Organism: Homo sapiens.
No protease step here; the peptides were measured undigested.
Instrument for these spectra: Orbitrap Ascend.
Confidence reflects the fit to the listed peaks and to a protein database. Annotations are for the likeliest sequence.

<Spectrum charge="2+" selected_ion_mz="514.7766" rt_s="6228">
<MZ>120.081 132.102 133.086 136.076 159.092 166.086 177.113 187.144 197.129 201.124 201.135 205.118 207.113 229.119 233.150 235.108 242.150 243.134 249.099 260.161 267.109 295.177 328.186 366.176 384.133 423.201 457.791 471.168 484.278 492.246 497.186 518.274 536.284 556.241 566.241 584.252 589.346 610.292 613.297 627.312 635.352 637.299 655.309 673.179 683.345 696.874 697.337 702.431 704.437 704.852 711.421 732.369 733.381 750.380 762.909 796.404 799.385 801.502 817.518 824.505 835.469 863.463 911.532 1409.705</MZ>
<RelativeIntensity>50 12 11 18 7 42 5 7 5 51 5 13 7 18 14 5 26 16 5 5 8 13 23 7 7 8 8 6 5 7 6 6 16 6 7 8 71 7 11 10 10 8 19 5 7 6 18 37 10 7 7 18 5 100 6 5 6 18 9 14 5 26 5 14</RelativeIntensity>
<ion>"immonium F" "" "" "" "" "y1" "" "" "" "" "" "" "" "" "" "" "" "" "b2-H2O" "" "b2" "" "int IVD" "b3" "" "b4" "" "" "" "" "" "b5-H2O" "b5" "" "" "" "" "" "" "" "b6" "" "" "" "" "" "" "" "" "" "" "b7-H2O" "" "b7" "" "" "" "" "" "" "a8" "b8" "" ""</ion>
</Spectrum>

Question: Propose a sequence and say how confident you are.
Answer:
#1 EHVGIVDIF: confident, 99%